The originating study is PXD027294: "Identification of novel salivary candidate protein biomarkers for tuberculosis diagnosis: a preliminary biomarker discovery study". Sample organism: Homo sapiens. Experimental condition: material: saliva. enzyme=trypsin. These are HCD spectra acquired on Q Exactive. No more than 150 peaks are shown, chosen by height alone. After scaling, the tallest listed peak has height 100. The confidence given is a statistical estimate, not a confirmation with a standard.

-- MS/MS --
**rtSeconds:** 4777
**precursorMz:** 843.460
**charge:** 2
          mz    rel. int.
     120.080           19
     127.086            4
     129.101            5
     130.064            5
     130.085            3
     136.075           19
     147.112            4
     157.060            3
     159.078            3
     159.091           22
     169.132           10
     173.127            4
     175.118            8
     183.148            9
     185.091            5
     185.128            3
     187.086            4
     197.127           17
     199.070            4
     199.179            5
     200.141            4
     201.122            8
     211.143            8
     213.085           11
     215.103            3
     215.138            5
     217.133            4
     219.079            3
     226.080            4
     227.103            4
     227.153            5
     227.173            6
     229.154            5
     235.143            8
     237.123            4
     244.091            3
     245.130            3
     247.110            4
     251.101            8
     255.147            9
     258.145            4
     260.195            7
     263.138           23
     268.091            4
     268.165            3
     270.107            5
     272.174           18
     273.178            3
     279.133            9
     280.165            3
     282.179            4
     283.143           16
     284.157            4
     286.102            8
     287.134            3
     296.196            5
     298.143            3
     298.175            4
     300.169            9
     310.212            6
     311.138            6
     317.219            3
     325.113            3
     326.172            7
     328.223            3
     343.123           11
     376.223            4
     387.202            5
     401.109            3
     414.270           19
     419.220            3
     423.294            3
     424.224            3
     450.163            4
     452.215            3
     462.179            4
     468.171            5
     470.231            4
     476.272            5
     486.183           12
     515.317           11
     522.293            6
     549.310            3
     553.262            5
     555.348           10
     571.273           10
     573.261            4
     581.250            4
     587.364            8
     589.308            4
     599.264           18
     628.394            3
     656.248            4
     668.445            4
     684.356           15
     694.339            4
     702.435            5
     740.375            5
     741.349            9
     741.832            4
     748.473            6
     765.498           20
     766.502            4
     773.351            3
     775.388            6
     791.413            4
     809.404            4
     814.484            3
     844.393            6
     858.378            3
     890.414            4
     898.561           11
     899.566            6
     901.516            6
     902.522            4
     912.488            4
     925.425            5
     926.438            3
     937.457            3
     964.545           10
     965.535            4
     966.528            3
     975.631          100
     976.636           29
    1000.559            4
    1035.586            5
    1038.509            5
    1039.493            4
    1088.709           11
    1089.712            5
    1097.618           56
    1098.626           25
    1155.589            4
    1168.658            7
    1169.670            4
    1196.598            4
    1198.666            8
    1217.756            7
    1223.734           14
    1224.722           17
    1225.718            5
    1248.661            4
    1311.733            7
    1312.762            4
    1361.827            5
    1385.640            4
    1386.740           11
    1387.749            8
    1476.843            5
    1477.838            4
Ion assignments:
mz,ion
129.10,y1-H2O
130.09,y1-NH3
147.11,y1
159.09,W immonium
260.20,y2
268.17,internal APV
272.17,a2
273.18,a2 M+1
284.16,internal PVS
300.17,b2
317.22,y3
387.20,b3
414.27,y4
515.32,y5
571.27,b5-H2O
628.39,y6
814.48,y7
901.52,y8
902.52,y8 M+1
1097.62,y10
1098.63,y10 M+1
1168.66,y11
1169.67,y11 M+1
1386.74,y13
1387.75,y13 M+1
Peptide matches: {"WLSMAPVSWITPGLK": 0.99}
Modified residues: none; Molecular formula: C81H124N18O19S; Theoretical neutral mass: 1684.9011 Da; Matched intensity: 22%; Backbone bonds with an ion: 12 of 14; Protein's organism: Homo sapiens; Cleavage: one end was not made by the enzyme